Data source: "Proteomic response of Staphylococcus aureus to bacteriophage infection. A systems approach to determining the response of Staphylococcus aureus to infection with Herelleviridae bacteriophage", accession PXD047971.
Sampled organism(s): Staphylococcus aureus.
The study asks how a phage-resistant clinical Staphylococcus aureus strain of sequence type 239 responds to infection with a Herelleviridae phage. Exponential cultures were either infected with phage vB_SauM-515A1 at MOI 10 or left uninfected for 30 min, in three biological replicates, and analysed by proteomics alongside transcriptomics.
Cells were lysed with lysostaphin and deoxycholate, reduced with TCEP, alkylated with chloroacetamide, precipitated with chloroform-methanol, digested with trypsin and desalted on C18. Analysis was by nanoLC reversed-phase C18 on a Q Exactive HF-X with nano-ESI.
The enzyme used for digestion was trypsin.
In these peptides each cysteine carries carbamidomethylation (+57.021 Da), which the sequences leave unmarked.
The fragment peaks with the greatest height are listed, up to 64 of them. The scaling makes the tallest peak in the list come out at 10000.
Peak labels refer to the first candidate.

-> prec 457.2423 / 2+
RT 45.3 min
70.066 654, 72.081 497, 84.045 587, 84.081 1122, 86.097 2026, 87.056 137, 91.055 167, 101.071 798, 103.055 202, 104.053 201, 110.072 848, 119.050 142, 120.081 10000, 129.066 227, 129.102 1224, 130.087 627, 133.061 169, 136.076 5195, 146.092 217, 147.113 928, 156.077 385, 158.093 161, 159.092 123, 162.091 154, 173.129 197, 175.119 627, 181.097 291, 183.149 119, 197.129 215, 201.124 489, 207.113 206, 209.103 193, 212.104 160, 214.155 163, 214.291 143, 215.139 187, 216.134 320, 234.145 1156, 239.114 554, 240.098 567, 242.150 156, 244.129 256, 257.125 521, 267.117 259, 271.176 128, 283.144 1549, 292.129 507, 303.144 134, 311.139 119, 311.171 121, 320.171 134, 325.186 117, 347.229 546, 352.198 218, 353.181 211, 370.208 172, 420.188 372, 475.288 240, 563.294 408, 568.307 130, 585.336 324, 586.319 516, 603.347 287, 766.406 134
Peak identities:
* 147.113 = y1 +K
* 234.145 = y2 +S
* 347.229 = y3 +L
* 475.288 = y4 +Q
* 603.347 = y5 +Q
* 766.406 = y6 +Y
* 311.139 = b2 +FY
* 129.102 = y1-H2O
* 130.087 = y1-NH3
* 216.134 = y2-H2O
* 585.336 = y5-H2O
* 586.319 = y5-NH3
* 283.144 = a2
* 173.129 = LS-CO internal
* 201.124 = LS internal
* 214.155 = QL-CO internal
* 242.150 = QL internal
* 257.125 = QQ internal
* 292.129 = YQ internal
* 370.208 = QQL internal
* 420.188 = YQQ internal
* 84.045 = Q-NH3 immonium
* 84.081 = K-NH3 immonium
* 86.097 = L/I immonium
* 101.071 = Q immonium
* 120.081 = F immonium
* 136.076 = Y immonium
Likeliest peptide: FYQQLSK (0.99)
Chemical formula: C43H64N10O12
Calculated monoisotopic mass: 912.4705 Da
Precursor error: -0.5 ppm
Share of listed intensity explained: 76%
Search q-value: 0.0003